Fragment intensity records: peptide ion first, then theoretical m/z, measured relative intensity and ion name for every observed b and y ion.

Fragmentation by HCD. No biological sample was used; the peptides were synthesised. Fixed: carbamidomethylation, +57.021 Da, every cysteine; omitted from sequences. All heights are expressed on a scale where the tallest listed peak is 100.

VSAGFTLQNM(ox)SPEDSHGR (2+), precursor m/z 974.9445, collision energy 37
```text
175.119 [12] "y1"
187.108 [9] "b2"
232.140 [28] "y2"
315.166 [9] "b4"
369.199 [20] "y3"
456.231 [100] "y4"
462.235 [3] "b5"
563.282 [3] "b6"
571.258 [27] "y5"
573.236 [2] "y10++"
700.301 [5] "y6"
744.331 [2] "y13++"
797.354 [73] "y7"
884.386 [53] "y8"
1031.421 [12] "y9"
1145.464 [21] "y10"
1273.523 [14] "y11"
1386.607 [7] "y12"
1487.654 [5] "y13"
```

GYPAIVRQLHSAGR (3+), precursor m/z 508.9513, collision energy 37
```text
175.119 [24] "y1"
221.092 [3] "b2"
303.178 [6] "y3"
390.210 [20] "y4"
512.294 [20] "y9++"
527.268 [10] "y5"
568.836 [36] "y10++"
604.355 [80] "y11++"
640.353 [2] "y6"
652.881 [100] "y12++"
768.411 [7] "y7"
```

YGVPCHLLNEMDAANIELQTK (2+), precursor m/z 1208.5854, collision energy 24
```text
248.160 [13] "y2"
489.303 [11] "y4"
618.346 [12] "y5"
827.387 [13] "b7"
845.473 [11] "y7"
940.471 [13] "b8"
987.547 [18] "y9"
1049.009 [100] "y18++"
1054.514 [11] "b9"
1314.597 [9] "b11"
1429.624 [8] "b12"
1476.700 [12] "y13"
1589.784 [12] "y14"
1702.868 [9] "y15"
1798.825 [15] "b16"
```

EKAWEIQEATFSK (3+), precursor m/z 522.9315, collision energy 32
```text
147.113 [11] "y1"
234.145 [40] "y2"
258.145 [4] "b2"
277.153 [1] "y5++"
322.656 [2] "b5++"
329.182 [8] "b3"
379.198 [1] "b6++"
381.213 [41] "y3"
405.703 [4] "y7++"
482.261 [43] "y4"
515.261 [11] "b4"
553.298 [61] "y5"
644.304 [47] "b5"
682.341 [100] "y6"
719.372 [2] "y12++"
757.388 [18] "b6"
810.399 [49] "y7"
885.446 [2] "b7"
923.483 [6] "y8"
1052.526 [2] "y9"
```

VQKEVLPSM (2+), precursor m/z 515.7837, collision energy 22
```text
150.058 [11] "y1"
228.134 [18] "b2"
237.090 [6] "y2"
334.143 [100] "y3"
349.216 [1] "b6++"
356.229 [1] "b3"
397.742 [8] "b7++"
441.258 [11] "b8++"
447.227 [22] "y4"
466.250 [5] "y8++"
485.272 [3] "b4"
584.340 [20] "b5"
675.338 [1] "y6"
697.424 [77] "b6"
794.477 [3] "b7"
803.433 [30] "y7"
881.509 [11] "b8"
931.492 [5] "y8"
```

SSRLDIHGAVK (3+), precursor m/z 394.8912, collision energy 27
```text
147.113 [19] "y1"
175.071 [1] "b2"
246.181 [6] "y2"
256.153 [37] "y5++"
280.145 [2] "b5++"
312.695 [46] "y6++"
317.218 [2] "y3"
331.172 [3] "b3"
370.208 [1] "y7++"
374.240 [40] "y4"
405.217 [19] "b7++"
426.751 [1] "y8++"
433.728 [49] "b8++"
444.257 [1] "b4"
469.246 [57] "b9++"
511.299 [17] "y5"
518.780 [11] "b10++"
548.317 [3] "y10++"
559.283 [100] "b5"
624.383 [1] "y6"
672.367 [29] "b6"
739.410 [1] "y7"
809.426 [1] "b7"
937.485 [1] "b9"
```

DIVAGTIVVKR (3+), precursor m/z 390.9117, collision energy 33
```text
175.119 [79] "y1"
229.118 [32] "b2"
303.214 [12] "y2"
307.721 [13] "y5++"
358.245 [6] "y6++"
386.756 [20] "y7++"
402.282 [43] "y3"
422.274 [28] "y8++"
471.808 [8] "y9++"
501.351 [100] "y4"
614.435 [52] "y5"
715.482 [19] "y6"
772.504 [85] "y7"
843.541 [44] "y8"
```

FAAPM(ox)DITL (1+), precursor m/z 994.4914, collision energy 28
```text
219.113 [2] "b2"
233.150 [1] "y2"
290.150 [3] "b3"
387.203 [1] "b4"
461.261 [1] "y4"
534.238 [7] "b5"
608.296 [1] "y5"
649.265 [12] "b6"
705.349 [100] "y6"
762.349 [24] "b7"
776.386 [16] "y7"
847.423 [1] "y8"
863.397 [6] "b8"
```

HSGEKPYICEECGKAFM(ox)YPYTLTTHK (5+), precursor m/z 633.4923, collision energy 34
```text
147.113 [34] "y1"
225.098 [17] "b2"
243.637 [5] "y4++"
284.172 [63] "y2"
300.179 [5] "y5++"
350.703 [12] "y6++"
358.168 [6] "b9+++"
385.219 [31] "y3"
400.190 [5] "b7++"
480.761 [18] "y8++"
486.267 [79] "y4"
536.748 [12] "b9++"
539.257 [4] "b5"
582.924 [8] "b15+++"
599.351 [56] "y5"
601.269 [6] "b10++"
631.947 [46] "b16+++"
665.790 [11] "b11++"
680.959 [6] "b17+++"
700.399 [100] "y6"
837.421 [7] "y14++"
863.462 [24] "y7"
960.515 [22] "y8"
```

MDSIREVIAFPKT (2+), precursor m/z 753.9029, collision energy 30
```text
120.066 [1] "y1"
247.075 [2] "b2"
248.160 [9] "y2"
334.107 [1] "b3"
345.213 [62] "y3"
416.205 [2] "b7++"
472.747 [2] "b8++"
492.282 [9] "y4"
508.266 [4] "b9++"
563.319 [5] "y5"
581.800 [1] "b10++"
603.292 [2] "b5"
630.869 [10] "y11++"
676.403 [2] "y6"
694.374 [1] "b12++"
732.334 [1] "b6"
831.403 [5] "b7"
944.487 [11] "b8"
1015.524 [34] "b9"
1162.593 [100] "b10"
```